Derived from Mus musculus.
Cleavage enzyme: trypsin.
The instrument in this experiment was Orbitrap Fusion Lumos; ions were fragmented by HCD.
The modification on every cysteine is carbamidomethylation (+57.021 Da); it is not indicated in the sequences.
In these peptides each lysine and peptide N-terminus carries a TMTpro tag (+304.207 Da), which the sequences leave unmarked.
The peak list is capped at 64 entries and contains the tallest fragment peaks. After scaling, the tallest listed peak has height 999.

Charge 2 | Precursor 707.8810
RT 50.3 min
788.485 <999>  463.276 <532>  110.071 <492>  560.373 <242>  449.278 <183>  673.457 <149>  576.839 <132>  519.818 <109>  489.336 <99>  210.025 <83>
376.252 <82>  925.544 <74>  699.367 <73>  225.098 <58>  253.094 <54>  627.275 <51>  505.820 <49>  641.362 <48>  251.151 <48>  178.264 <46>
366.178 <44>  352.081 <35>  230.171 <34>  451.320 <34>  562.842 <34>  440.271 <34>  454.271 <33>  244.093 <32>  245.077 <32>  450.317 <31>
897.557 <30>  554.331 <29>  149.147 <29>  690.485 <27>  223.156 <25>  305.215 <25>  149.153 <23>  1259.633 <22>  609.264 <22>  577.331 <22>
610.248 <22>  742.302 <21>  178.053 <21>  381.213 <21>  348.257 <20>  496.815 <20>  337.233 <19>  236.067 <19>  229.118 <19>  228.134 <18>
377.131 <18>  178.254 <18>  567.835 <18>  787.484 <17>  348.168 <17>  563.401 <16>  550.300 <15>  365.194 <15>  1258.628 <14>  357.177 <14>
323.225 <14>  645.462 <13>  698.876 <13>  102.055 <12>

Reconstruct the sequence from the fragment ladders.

With a charge of 2+, the precursor at m/z 707.8810 amounts to 1413.747 Da as a neutral molecule.

Reading the y ions from the C-terminus, with water plus a proton (19.018) as the start:
y? 377.131: +358.113 = an open gap
y? 627.275: +250.144 = a gap that could be H + L/I
y? 742.302: +115.027 = D
From the final y ion to the whole peptide (MH+): 672.45 = an open gap

Starting from a proton (1.007), the b series reads from the N-terminus:
b1 376.252: +375.245 = A with the terminal +304.21
b2 489.336: +113.084 = L/I
b3 560.373: +71.037 = A
b4 673.457: +113.084 = L/I
b5 788.485: +115.028 = D
b6 925.544: +137.059 = H

Between the cleavages of b 925.544 and y 377.131, by the precursor mass: 113.09 = L/I

Together the steps give ALALDHL<gap 358.113>, with each open stretch written as its mass. Read L as L or I.

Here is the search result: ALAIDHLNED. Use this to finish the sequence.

- NED: calculated 358.112, observed 358.113
The peptide's calculated mass is 1413.742 Da.

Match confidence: 0.99
Matched peaks:
ion	m/z
y3	377.131
y5	627.275
y6	742.302
b1	376.252
b2	489.336
b3	560.373
b4	673.457
b5	788.485
b6	925.544
b6++	463.276
b7++	519.818
b8++	576.839
b9++	641.362
y2-H2O	245.077
y5-H2O	609.264
y5-NH3	610.248
b6-H2O++	454.271
b8-H2O++	567.835
a1	348.257
a4	645.462
prec-H2O++	698.876
prec-NH3++	699.367
int. HL-CO	223.156
int. DH-CO	225.098
int. LN	228.134
int. ID	229.118
int. NE	244.093
int. HL	251.151
int. DH	253.094
int. LNE	357.177
int. HLN	365.194
int. IDH	366.178
Imm-E	102.055
Imm-H	110.071
cleaved tag	305.215